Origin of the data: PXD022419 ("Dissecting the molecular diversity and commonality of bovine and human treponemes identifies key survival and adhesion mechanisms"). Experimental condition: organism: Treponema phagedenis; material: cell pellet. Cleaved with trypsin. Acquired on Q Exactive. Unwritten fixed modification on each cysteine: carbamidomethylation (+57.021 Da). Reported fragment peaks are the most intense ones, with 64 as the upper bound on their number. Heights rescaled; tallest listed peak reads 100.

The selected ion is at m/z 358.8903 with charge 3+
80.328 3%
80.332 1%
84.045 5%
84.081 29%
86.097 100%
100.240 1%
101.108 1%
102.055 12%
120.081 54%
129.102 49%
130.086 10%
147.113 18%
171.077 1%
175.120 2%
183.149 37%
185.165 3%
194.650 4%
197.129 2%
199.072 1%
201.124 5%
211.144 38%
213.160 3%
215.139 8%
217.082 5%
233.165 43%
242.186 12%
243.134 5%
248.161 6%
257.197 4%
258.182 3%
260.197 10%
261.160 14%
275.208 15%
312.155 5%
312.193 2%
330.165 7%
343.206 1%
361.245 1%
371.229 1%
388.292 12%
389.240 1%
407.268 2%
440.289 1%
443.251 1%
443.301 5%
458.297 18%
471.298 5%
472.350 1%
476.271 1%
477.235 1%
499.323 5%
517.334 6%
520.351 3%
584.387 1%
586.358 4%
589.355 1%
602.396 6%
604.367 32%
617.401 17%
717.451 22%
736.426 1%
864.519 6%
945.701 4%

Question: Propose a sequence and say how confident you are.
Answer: PLFLSELKK
Match probability: 0.99
Runners-up: -

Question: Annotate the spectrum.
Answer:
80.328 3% n/a
80.332 1% n/a
84.045 5% imm(E-H2O)
84.081 29% imm(K-NH3)
86.097 100% imm(L/I)
100.240 1% n/a
101.108 1% imm(K)
102.055 12% imm(E)
120.081 54% imm(F)
129.102 49% y1-H2O
130.086 10% y1-NH3
147.113 18% y1
171.077 1% n/a
175.120 2% n/a
183.149 37% a2
185.165 3% n/a
194.650 4% y3^2
197.129 2% n/a
199.072 1% SE-H2O internal
201.124 5% LS internal
211.144 38% b2
213.160 3% n/a
215.139 8% EL-CO internal
217.082 5% SE internal
233.165 43% LF-CO internal
242.186 12% LK internal
243.134 5% EL internal
248.161 6% n/a
257.197 4% y2-H2O
258.182 3% y2-NH3
260.197 10% n/a
261.160 14% LF internal
275.208 15% y2
312.155 5% LSE-H2O internal
312.193 2% n/a
330.165 7% LSE internal
343.206 1% n/a
361.245 1% n/a
371.229 1% ELK internal
388.292 12% y3
389.240 1% n/a
407.268 2% n/a
440.289 1% n/a
443.251 1% LSEL internal
443.301 5% a4
458.297 18% n/a
471.298 5% b4
472.350 1% n/a
476.271 1% n/a
477.235 1% FLSE internal
499.323 5% y4-H2O
517.334 6% y4
520.351 3% n/a
584.387 1% n/a
586.358 4% y5-H2O
589.355 1% n/a
602.396 6% n/a
604.367 32% y5
617.401 17% n/a
717.451 22% y6
736.426 1% n/a
864.519 6% y7
945.701 4% n/a

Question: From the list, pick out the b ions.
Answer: b2 and b4.